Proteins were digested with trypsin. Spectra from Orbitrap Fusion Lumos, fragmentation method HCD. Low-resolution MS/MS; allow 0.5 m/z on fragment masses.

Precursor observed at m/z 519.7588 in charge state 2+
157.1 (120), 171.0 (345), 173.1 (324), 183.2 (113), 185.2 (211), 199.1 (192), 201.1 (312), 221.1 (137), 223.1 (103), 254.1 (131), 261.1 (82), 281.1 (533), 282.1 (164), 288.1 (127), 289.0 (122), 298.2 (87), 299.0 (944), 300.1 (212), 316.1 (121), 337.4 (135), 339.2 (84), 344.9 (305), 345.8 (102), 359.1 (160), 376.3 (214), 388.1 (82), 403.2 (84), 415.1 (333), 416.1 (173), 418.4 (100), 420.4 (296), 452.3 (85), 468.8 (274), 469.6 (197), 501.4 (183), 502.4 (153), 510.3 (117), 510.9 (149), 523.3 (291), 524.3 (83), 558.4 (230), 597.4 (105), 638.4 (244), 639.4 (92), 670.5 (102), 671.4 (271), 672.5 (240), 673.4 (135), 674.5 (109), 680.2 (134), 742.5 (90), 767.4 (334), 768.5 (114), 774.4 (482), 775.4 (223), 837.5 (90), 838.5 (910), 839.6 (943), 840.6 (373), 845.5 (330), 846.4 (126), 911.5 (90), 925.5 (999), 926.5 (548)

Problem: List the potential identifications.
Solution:
- LSAEDFSAAK [99%]

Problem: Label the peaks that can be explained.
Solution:
* 376.3 = y4
* 523.3 = y5
* 638.4 = y6
* 767.4 = y7
* 838.5 = y8
* 925.5 = y9
* 201.1 = b2
* 183.2 = b2-H2O
* 173.1 = a2
* 510.9 = precursor-H2O(2+)
* 524.3 = y5+i
* 639.4 = y6+i
* 768.5 = y7+i
* 926.5 = y9+i